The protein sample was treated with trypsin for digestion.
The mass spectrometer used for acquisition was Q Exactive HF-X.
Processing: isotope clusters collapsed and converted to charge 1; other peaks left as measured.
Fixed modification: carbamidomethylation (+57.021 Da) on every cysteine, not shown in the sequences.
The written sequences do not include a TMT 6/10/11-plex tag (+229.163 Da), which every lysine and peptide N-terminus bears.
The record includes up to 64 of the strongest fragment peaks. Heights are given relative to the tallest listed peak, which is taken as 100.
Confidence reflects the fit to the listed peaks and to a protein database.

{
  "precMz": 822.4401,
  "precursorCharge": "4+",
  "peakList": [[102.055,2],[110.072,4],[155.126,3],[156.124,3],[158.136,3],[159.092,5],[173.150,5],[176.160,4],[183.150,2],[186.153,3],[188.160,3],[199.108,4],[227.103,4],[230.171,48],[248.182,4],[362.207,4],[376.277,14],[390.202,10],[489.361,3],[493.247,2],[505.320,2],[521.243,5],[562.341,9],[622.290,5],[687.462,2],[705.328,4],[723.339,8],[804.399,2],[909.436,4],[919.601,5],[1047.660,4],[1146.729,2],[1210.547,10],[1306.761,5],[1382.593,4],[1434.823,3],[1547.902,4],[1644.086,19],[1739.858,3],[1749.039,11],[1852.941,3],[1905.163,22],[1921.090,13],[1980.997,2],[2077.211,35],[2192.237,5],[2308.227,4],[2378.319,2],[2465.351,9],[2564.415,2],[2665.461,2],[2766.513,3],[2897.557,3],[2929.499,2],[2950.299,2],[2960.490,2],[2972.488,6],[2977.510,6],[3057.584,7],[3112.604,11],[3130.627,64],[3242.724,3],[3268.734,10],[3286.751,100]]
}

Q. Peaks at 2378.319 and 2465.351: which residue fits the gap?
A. A residue mass of 87.032, that of serine (S), matches the observed gap of 87.032.

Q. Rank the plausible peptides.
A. CMTTVSWDGDKLQCVQKGEK
Probability: 99%

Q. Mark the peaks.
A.
376.277 y1
505.320 y2
562.341 y3
919.601 y4
1047.660 y5
1146.729 y6
1306.761 y7
1434.823 y8
1547.902 y9
1905.163 y10
2077.211 y12
2192.237 y13
2378.319 y14
2465.351 y15
2564.415 y16
2665.461 y17
2766.513 y18
2897.557 y19
390.202 b1
521.243 b2
622.290 b3
723.339 b4
909.436 b6
1210.547 b8
1382.593 b10
1739.858 b11
1852.941 b12
1980.997 b13
705.328 b4-H2O
804.399 b5-H2O
362.207 a1
493.247 a2
3286.751 p
102.055 immonium E
159.092 immonium W
230.171 whole tag

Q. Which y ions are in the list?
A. y1, y2, y3, y4, y5, y6, y7, y8, y9, y10, y12, y13, y14, y15, y16, y17, y18 and y19.

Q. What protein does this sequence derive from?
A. Retinol-binding protein 1 (RBP1, P09455), residues 83 to 102.